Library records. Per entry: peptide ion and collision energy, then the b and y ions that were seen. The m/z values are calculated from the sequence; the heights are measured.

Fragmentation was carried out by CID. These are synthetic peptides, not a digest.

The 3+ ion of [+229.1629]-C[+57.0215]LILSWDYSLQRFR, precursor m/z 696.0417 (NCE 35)
239.648;1 y3++
303.677;1 y4++
322.187;6 y2
360.219;3 y5++
390.201;10 b1
403.735;4 y6++
478.288;2 y3
485.267;100 y7++
503.285;15 b2
542.780;4 y8++
606.347;7 y4
616.369;29 b3
635.820;8 y9++
679.336;14 y10++
719.431;4 y5
729.453;25 b4
735.878;5 y11++
792.420;11 y12++
806.463;4 y6
816.485;18 b5
848.962;9 y13++
882.969;21 b12++
956.503;22 b13++
969.526;6 y7
1002.564;2 b6
1084.553;2 y8
1117.591;45 b7
1280.655;1 b8
1367.687;1 b9

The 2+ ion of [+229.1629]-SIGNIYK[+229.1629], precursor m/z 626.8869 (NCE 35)
317.202;50 b1
376.276;60 y1
383.737;5 y4++
412.247;9 y5++
430.286;35 b2
487.308;21 b3
539.339;91 y2
601.351;53 b4
652.423;55 y3
714.435;57 b5
766.466;25 y4
823.488;100 y5
877.498;40 b6
936.572;51 y6

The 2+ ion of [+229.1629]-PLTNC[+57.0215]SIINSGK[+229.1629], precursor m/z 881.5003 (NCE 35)
327.223;1 b1
376.276;13 y1
433.297;34 y2
440.307;51 b2
520.329;53 y3
541.355;42 b3
554.305;1 y8++
611.327;5 y9++
634.372;93 y4
655.398;35 b4
747.456;100 y5
815.428;33 b5
860.540;27 y6
902.460;43 b6
947.572;58 y7
1015.544;83 b7
1107.603;53 y8
1128.628;75 b8
1221.646;71 y9
1242.671;42 b9
1322.694;63 y10
1329.703;17 b10
1386.725;14 b11
1435.778;14 y11

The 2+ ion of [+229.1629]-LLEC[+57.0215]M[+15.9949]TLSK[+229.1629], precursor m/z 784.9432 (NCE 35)
343.254;66 b1
376.276;95 y1
412.741;3 y5++
456.338;47 b2
463.308;79 y2
492.756;4 y6++
557.278;10 y7++
576.392;34 y3
585.381;100 b3
613.820;4 y8++
677.440;41 y4
745.412;47 b4
824.475;18 y5
892.447;20 b5
984.506;64 y6
993.495;31 b6
1106.579;36 b7
1113.548;48 y7
1193.611;39 b8
1226.632;56 y8